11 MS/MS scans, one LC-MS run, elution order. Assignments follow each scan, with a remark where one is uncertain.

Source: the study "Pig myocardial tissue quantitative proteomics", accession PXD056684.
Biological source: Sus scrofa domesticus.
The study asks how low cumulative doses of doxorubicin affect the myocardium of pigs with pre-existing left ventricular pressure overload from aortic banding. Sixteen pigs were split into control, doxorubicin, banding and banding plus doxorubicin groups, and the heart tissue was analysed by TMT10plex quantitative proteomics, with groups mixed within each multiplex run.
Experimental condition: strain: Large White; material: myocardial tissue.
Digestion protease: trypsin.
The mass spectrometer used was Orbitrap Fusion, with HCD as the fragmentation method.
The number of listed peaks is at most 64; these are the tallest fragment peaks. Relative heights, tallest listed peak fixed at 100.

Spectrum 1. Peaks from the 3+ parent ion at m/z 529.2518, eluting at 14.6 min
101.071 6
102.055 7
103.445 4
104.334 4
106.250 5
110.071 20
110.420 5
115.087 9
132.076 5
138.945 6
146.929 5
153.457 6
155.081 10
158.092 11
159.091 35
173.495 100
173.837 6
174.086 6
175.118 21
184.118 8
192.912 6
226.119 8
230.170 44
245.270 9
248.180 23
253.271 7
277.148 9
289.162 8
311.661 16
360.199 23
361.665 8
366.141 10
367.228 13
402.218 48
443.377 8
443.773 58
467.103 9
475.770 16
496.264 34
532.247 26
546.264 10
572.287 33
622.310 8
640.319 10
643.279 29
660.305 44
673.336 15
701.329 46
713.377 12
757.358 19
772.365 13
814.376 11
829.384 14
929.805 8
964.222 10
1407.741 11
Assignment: [+229.1629]-GDP[+15.9949]GEAGPQGDQGR
Est. probability: 0.75
Lower-ranked matches: something else (0.25)
Annotation: immonium Q 101.071, immonium E 102.055, y1-17 158.092, y1 175.118, internal AGP 226.119, whole tag 230.170, y3 360.199, b2 402.218, y5 532.247, b4 572.287, y6-17 643.279, y6 660.305, a5 673.336, b5 701.329, y7 757.358, b6 772.365, y8 814.376, b7 829.384

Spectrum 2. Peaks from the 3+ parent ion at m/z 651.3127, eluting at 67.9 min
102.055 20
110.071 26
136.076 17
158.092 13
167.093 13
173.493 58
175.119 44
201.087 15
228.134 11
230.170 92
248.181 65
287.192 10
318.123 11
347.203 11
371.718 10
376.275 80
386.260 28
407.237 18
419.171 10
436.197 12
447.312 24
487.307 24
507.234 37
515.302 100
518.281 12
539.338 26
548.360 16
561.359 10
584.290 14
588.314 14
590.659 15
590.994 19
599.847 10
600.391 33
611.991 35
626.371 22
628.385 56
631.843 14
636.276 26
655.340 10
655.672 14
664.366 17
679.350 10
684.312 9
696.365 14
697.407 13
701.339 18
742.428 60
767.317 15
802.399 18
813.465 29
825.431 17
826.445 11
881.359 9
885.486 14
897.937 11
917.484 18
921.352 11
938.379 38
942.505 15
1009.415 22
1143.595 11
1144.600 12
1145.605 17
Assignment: [+229.1629]-GVEINAEAGNMEATC[+57.0215]R at M+1
Est. probability: 0.99
Annotation: immonium E 102.055, y1-17 158.092, y1 175.119, whole tag 230.170, b1 287.192, y2-17 318.123, b2 386.260, y3-17 419.171, y3 436.197, a3 487.307, y4 507.234, b3 515.302, a4 600.391, b4 628.385, y5 636.276, b5 742.428, y6 767.317, b6 813.465, y7 881.359, y8-17 921.352, y8 938.379, b7 942.505, y9 1009.415

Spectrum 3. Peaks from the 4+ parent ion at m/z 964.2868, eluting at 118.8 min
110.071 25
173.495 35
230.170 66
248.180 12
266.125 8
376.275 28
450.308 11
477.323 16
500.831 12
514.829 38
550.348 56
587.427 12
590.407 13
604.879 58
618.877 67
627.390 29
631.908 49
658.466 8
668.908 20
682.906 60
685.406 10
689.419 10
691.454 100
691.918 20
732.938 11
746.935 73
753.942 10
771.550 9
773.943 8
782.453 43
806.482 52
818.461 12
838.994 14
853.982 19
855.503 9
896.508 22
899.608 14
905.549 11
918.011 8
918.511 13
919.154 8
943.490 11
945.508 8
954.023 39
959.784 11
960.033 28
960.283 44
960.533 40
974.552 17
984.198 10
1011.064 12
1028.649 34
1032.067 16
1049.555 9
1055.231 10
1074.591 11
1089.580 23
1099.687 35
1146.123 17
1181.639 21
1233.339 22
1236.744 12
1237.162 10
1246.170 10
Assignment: [+229.1629]-K[+229.1629]ALQEAHQQALDDLQAEEDK[+229.1629]VN[+0.9840]TLTK[+229.1629]
Est. probability: 0.99
Annotation: immonium H 110.071, whole tag 230.170, internal HQ 266.125, y1 376.275, b4^2 450.308, y2 477.323, b5^2 514.829, b6^2 550.348, b1 587.427, y3 590.407, b7^2 618.877, y7^2 631.908, b2 658.466, b8^2 682.906, y8^2 689.419, y4 691.454, b9^2 746.935, y9^2 753.942, b3 771.550, b10-17^2 773.943, b10^2 782.453, y5 806.482, y10^2 818.461, b11^2 838.994, y11^2 853.982, b12^2 896.508, b4 899.608, y6 905.549, y12^2 918.011, y12^2 M+1 918.511, y20^3 919.154, b13-17^2 945.508, b13^2 954.023, p-18^4 959.784, p-17^4 960.033, p-17^4 M+1 960.283, p-17^4 M+2 960.533, y13^2 974.552, b5 1028.649, y14^2 1032.067, b22^3 1055.231, b15^2 1074.591, y15^2 1089.580, b6 1099.687, y16^2 1146.123, y17^2 1181.639, b7 1236.744, y18-17^2 1237.162

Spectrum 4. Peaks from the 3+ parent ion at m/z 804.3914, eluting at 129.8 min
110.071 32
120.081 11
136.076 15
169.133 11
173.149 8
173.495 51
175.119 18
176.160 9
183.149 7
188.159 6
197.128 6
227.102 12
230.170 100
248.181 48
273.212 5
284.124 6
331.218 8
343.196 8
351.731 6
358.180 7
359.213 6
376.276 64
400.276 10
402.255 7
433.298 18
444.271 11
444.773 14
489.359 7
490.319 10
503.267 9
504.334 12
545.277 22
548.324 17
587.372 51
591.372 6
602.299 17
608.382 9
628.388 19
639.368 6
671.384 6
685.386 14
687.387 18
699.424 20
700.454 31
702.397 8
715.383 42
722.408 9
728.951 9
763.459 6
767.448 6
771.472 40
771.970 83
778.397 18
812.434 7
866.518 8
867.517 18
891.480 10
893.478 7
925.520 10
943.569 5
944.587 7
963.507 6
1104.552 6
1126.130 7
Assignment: [+229.1629]-EAN[+0.9840]GLPLM[+15.9949]ESNC[+57.0215]FDPNK[+229.1629]
Est. probability: 0.98
Annotation: immonium F 120.081, whole tag 230.170, a1 331.218, internal PLM[+15.9949] 358.180, b1 359.213, y1 376.276, a2 402.255, y2 490.319, b3 545.277, y3 587.372, b4 602.299, a5 687.387, y4 702.397, b5 715.383, b6 812.434, b7 925.520

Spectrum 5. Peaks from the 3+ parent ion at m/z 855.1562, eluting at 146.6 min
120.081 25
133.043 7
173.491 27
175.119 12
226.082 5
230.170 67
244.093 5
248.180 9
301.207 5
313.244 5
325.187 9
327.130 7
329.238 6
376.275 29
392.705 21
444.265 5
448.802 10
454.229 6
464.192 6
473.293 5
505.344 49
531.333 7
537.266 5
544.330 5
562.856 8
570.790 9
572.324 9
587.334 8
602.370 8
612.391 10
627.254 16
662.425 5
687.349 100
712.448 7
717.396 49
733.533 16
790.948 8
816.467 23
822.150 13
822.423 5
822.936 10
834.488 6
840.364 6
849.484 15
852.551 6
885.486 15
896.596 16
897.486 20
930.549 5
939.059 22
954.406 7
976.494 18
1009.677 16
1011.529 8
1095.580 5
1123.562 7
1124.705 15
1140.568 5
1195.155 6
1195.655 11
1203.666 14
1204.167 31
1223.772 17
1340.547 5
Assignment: [+229.1629]-NK[+100.0160]DPLNETVVDLYK[+229.1629]K[+229.1629]
Est. probability: 0.90
Annotation: internal NE-18 226.082, whole tag 230.170, internal NE 244.093, internal PLN 325.187, y1 376.275, b4^2 392.705, y3^2 448.802, internal PLNE 454.229, y4^2 505.344, a2 544.330, y5^2 562.856, b7^2 570.790, b2 572.324, y6^2 612.391, b3 687.349, y8^2 712.448, y2 733.533, p-17^3 849.484, y3 896.596, b5 897.486, y12-17^2 930.549, y12^2 939.059, y4 1009.677, b6 1011.529, y5 1124.705, b7 1140.568, y6 1223.772

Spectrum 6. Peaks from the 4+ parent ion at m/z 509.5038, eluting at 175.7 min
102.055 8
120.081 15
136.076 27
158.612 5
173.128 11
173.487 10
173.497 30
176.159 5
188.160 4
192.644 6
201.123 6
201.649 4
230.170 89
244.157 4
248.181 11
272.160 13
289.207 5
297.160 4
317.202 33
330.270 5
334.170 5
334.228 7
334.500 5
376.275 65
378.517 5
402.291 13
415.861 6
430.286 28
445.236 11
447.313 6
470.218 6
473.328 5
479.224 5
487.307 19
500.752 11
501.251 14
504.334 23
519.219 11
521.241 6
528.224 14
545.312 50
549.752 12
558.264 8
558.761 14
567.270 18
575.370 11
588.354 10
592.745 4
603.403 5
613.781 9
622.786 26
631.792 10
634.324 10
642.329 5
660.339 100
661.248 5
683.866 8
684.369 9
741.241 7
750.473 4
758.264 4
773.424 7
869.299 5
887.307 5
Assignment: [+229.1629]-SIDDLEDELYAQK[+229.1629] plus a calcium ion in place of two protons (+37.947 Da), site not determined
Est. probability: 0.90
Annotation: immonium E 102.055, immonium Y 136.076, whole tag 230.170, y2-17^2 244.157, a1 289.207, b1 317.202, y1 376.275, a2 402.291, b2 430.286, y2-17 487.307, y2 504.334, b3 545.312, y7-18^2 558.264, y7-17^2 558.761, y7^2 567.270, y3 575.370, y8-18^2 622.786, y8^2 631.792, b4-18 642.329, b4 660.339, b5 773.424

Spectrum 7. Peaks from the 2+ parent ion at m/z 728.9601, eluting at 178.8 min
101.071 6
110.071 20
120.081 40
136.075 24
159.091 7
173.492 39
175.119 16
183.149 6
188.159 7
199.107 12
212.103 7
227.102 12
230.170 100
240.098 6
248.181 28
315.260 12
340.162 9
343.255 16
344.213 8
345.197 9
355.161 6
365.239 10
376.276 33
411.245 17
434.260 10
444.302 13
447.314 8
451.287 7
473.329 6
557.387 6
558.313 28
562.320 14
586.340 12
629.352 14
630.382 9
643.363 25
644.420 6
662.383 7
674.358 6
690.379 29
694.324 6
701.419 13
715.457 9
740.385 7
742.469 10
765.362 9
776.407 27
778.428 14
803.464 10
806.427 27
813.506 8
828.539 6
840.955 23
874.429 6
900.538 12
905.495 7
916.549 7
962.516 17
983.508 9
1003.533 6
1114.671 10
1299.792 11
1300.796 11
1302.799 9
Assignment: [+229.1629]-LTLSALVD[-18.0106]GK[+229.1629]
Est. probability: 0.85
Lower-ranked matches: something else (0.15)
Annotation: whole tag 230.170, a1 315.260, b1 343.255, y1 376.276, b2 444.302, b3 557.387, b4 644.420, b5 715.457, y5 742.469, y6 813.506, b6 828.539, y7 900.538, y9 1114.671

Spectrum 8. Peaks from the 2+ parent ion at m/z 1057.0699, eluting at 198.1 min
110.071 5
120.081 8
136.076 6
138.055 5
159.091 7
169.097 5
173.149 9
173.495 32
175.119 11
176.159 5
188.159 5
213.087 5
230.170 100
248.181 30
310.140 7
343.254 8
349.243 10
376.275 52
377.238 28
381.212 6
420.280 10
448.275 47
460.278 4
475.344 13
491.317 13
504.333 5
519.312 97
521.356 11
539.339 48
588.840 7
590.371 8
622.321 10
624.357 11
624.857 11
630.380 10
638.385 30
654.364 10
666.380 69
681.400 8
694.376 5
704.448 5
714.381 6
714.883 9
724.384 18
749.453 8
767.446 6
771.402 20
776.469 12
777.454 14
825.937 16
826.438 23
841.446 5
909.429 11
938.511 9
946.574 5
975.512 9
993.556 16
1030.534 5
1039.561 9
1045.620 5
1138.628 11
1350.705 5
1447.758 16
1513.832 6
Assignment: [+229.1629]-FAAFPPDVTGNLDYK[+229.1629]
Est. probability: 0.99
Annotation: immonium F 120.081, immonium Y 136.076, internal PD 213.087, whole tag 230.170, internal PPD 310.140, a1 349.243, y1 376.275, b1 377.238, a2 420.280, b2 448.275, a3 491.317, b3 519.312, y2 539.339, a4 638.385, y3 654.364, b4 666.380, y11^2 724.384, y4 767.446, y6 938.511, b7 975.512, y7 1039.561, y8 1138.628, y10 1350.705, y11 1447.758

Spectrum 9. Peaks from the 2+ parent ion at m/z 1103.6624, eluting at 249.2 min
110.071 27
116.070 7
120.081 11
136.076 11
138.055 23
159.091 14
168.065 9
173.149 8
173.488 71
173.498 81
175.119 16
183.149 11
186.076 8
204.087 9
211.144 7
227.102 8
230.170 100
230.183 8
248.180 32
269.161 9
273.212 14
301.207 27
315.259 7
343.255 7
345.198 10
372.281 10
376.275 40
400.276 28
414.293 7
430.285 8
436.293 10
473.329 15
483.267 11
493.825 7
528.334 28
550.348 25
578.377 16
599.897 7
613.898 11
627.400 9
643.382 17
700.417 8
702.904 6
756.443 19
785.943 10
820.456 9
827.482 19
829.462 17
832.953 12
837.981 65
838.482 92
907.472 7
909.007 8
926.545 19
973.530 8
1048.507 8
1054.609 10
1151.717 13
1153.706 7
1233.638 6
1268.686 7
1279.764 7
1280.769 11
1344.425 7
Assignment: [+229.1629]-AVQVEAVQPLLLENLALR at M+1
Est. probability: 0.99
Annotation: y1 175.119, whole tag 230.170, a1 273.212, b1 301.207, a2 372.281, b2 400.276, b3 528.334, b4 627.400, b5 756.443, b6 827.482, b7 926.545, b8 1054.609, y10 1151.717, y11 1279.764, y11 M+1 1280.769

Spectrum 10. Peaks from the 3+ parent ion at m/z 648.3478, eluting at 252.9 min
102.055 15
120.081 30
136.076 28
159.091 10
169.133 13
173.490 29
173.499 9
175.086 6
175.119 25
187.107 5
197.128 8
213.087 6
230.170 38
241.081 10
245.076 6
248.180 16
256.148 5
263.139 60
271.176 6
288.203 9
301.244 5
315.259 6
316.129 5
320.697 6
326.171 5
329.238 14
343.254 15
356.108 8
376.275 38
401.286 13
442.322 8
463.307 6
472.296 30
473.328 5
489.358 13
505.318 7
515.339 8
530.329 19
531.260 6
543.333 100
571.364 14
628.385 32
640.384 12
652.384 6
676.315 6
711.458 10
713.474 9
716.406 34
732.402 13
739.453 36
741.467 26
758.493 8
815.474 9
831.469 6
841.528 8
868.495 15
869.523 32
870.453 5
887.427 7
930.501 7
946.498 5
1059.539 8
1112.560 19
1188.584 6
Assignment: [+229.1629]-LEAPVEEDVW[+15.9949]EILR
Est. probability: 0.75
Lower-ranked matches: something else (0.25)
Annotation: immonium E 102.055, immonium W 159.091, y1 175.119, whole tag 230.170, y2-17 271.176, y2 288.203, a1 315.259, internal PVE 326.171, b1 343.254, y3 401.286, b2 472.296, a3 515.339, y4 530.329, b3 543.333, b4 640.384, a5 711.458, y5 732.402, b5 739.453, y6 831.469, b6 868.495, y7 946.498, b8 1112.560

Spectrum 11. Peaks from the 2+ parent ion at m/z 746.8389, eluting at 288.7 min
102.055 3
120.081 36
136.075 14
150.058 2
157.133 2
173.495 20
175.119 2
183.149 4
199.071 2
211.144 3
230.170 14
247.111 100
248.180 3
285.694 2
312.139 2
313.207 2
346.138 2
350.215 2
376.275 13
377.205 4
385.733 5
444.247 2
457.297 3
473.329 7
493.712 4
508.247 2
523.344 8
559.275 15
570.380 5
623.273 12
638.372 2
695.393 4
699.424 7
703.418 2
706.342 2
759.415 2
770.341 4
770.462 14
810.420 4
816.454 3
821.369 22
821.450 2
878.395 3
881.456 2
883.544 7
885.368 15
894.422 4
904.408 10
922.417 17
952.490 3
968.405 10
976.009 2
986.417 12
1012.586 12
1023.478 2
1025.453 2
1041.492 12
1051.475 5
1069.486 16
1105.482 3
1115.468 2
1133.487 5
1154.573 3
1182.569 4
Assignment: [+229.1629]-M[+15.9949]MDFDTFLPM
Est. probability: 0.95
Annotation: immonium F 120.081, y1 150.058, whole tag 230.170, y2 247.111, b1 377.205, b2-64 444.247, b2 508.247, b3-64 559.275, b3 623.273, b4-64 706.342, b4 770.341, b5-64 821.369, b5 885.368, b6-64 922.417, b6-18 968.405, b6 986.417, b7-64 1069.486, a7 1105.482, b7-18 1115.468, b7 1133.487, b8-64 1182.569